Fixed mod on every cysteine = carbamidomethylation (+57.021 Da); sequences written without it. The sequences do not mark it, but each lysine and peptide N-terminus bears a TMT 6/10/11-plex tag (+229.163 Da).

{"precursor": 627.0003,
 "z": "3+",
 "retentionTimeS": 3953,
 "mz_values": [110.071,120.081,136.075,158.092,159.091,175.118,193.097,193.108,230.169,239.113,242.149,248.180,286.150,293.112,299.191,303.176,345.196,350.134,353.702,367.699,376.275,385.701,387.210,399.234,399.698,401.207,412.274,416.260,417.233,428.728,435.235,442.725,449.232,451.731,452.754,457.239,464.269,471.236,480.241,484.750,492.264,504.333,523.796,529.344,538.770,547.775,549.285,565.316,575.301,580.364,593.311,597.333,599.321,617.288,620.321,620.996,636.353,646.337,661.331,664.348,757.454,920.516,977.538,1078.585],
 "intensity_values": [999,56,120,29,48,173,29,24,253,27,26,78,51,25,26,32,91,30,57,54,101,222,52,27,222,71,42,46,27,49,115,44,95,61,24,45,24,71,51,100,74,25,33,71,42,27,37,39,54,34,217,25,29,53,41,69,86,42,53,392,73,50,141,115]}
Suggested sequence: DFTAHTGYEVLLQR
Confidence: 99%
Elemental formula: C82[13C]4H132N21[15N]O25; Precursor mass error: -2.5 ppm; Explained intensity: 69%; Bond coverage: 12 of 13; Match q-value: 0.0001; Organism: Mus musculus; Residues the ladder does not order: E9-V10
Assignments: 110.071 (Imm-H); 120.081 (Imm-F); 136.075 (Imm-Y); 158.092 (y1-17); 175.118 (y1); 230.169 (tag ion); 239.113 (internal HT); 242.149 (internal LQ); 286.150 (y2-17); 293.112 (internal YE); 303.176 (y2); 345.196 (b1); 350.134 (internal GYE); 399.234 (y3-17); 401.207 (b5(2+)); 416.260 (y3); 442.725 (b6-18(2+)); 451.731 (b6(2+)); 464.269 (a2); 471.236 (b7-18(2+)); 480.241 (b7(2+)); 492.264 (b2); 529.344 (y4); 565.316 (a3); 575.301 (b3-18); 593.311 (b3); 599.321 (y10-18(2+)); 617.288 (b9-18(2+)); 620.996 (precursor-18(3+)); 636.353 (a4); 646.337 (b4-18); 664.348 (b4); 757.454 (y6); 920.516 (y7); 977.538 (y8); 1078.585 (y9)

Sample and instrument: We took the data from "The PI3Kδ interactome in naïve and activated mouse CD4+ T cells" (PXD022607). Material from Mus musculus was analysed. Conditions of this sample: material: CD4+ T cell blasts; extract: streptavidin affinity purification; mixed: p110δ-AviTag vs control pull-down, unstimulated vs TCR-stimulated. Proteins were proteolysed with trypsin. Spectra were acquired by HCD fragmentation; the instrument was Q Exactive Plus.